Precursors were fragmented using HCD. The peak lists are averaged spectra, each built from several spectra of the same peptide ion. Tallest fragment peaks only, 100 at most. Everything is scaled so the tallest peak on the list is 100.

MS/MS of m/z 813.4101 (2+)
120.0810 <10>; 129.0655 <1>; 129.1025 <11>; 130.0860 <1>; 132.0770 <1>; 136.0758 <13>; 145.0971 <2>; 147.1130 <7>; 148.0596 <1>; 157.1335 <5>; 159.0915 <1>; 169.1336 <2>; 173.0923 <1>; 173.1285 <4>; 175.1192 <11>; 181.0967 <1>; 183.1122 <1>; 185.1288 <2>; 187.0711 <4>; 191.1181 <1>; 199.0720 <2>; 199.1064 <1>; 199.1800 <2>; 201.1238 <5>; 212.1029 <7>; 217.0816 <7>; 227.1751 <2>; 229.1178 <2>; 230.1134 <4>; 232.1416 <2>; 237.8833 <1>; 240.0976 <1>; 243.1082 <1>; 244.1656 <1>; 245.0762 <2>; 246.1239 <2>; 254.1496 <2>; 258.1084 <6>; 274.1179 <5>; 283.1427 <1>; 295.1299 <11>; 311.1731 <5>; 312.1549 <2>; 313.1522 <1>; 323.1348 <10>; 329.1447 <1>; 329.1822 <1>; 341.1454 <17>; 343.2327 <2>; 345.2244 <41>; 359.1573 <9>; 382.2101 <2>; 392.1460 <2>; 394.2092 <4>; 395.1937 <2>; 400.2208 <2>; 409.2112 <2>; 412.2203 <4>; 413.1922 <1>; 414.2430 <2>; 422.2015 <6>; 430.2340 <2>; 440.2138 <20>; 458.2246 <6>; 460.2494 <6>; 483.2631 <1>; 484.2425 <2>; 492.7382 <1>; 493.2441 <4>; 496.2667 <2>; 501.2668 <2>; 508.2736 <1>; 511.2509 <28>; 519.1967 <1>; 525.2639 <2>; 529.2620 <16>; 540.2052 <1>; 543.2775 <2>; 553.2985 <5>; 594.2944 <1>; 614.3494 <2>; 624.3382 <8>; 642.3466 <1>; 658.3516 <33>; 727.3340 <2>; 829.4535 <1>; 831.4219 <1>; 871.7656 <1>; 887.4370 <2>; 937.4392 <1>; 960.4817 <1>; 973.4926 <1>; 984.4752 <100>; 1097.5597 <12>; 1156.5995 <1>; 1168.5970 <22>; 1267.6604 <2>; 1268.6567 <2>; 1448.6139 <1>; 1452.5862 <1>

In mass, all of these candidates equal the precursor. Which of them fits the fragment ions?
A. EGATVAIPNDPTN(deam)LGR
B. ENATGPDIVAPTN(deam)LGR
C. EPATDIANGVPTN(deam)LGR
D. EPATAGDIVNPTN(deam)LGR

Best fit: A
b and y ions matched: 16 for A, 5 for B, 5 for C and 6 for D.

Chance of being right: 99%
What each peak is: {"GA internal": 129.0655, "AT-28 internal": 145.0971, "AI-28 internal": 157.1335, "AT internal": 173.0923, "TV-28 internal": 173.1285, "y1": 175.1192, "PT-18 internal": 181.0967, "TV-18 internal": 183.1122, "AI internal": 185.1288, "b2": 187.0711, "TN(deam)-18 internal": 199.0720, "PT internal": 199.1064, "TV internal": 201.1238, "PN internal": 212.1029, "TN(deam) internal": 217.0816, "N(deam)L internal": 229.1178, "a3": 230.1134, "y2": 232.1416, "b3-18": 240.0976, "b3": 258.1084, "GATV internal": 329.1822, "b4-18": 341.1454, "y3": 345.2244, "b4": 359.1573, "a5": 430.2340, "b5-18": 440.2138, "b5": 458.2246, "y4": 460.2494, "PTN(deam)LG internal": 484.2425, "y9(2+)": 492.7382, "a6": 501.2668, "b6-18": 511.2509, "b6": 529.2620, "a7": 614.3494, "b7-18": 624.3382, "b7": 642.3466, "y6": 658.3516, "y9": 984.4752, "y10": 1097.5597, "y11": 1168.5970, "y12": 1267.6604, "y12 M+1": 1268.6567}